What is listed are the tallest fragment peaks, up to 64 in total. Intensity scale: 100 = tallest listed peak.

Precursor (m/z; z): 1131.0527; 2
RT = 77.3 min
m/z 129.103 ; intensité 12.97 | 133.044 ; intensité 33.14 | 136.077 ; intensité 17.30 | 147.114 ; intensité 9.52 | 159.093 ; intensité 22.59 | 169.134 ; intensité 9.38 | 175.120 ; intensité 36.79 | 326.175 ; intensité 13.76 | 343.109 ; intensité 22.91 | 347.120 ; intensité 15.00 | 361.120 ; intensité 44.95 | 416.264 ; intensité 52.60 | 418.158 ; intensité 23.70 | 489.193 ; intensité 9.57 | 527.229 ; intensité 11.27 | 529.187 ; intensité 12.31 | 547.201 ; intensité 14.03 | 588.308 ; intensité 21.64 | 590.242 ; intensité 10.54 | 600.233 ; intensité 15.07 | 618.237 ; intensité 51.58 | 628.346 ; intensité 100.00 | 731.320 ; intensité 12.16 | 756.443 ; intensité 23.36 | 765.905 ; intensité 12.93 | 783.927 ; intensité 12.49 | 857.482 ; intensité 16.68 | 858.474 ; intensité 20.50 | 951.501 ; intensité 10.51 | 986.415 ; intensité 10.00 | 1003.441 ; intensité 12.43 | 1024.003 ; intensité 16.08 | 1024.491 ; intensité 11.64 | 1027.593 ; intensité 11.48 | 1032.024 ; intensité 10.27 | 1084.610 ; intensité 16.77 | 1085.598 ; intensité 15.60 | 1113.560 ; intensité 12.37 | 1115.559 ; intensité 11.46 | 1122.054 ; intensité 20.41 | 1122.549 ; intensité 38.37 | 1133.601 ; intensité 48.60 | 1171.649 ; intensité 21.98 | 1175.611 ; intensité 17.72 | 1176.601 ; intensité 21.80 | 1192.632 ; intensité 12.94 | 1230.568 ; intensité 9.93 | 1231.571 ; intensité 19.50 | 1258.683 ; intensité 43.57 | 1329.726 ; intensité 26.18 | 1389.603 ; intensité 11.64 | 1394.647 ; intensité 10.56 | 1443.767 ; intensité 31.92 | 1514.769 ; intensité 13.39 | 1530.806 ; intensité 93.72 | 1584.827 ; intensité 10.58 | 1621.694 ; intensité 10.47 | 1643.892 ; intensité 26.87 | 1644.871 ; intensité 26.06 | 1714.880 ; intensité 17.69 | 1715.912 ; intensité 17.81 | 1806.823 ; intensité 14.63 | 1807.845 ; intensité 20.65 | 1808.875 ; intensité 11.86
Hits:
1) EAC[Carbamidomethyl]WAISNASSGGLTKPDQIR | good
Cleavages seen: 15 of 20; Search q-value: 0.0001; Species: Candida albicans; Order not fixed by the main ion series: E1-C3, G13-L14, P17-D18, Q19-I20
Assignments: y1 +R = 175.120, y3 +QI = 416.264, y5 +PD = 628.346, y6 +K = 756.443, y7 +T = 857.482, y9 +GL = 1027.593, y10 +G = 1084.610, y11 +S = 1171.649, y12 +S = 1258.683, y13 +A = 1329.726, y14 +N = 1443.767, y15 +S = 1530.806, y15++ = 765.905, y16 +I = 1643.892, b3 +EAC[Carbamidomethyl] = 361.120, b4 +W = 547.201, b5 +A = 618.237, b6 +I = 731.320, b9 +SNA = 1003.441, b3-H2O = 343.109, b4-H2O = 529.187, b5-H2O = 600.233, b9-NH3 = 986.415, a5 = 590.242, precursor-H2O++ = 1122.054, precursor-NH3++ = 1122.549, C[Carbamidomethyl]W internal = 347.120, AC[Carbamidomethyl]W internal = 418.158, AC[Carbamidomethyl]WA internal = 489.193, immonium C(cam) = 133.044, immonium W = 159.093

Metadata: The sample analysed here came from Candida albicans. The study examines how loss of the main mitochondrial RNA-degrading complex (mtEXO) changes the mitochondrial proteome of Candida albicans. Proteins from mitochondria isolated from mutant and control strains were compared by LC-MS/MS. Sample conditions: material: isolated mitochondria; extract: FASP trypsin digest. The enzyme used for digestion was trypsin. Fragment spectra were generated by HCD and measured on LTQ Orbitrap Elite.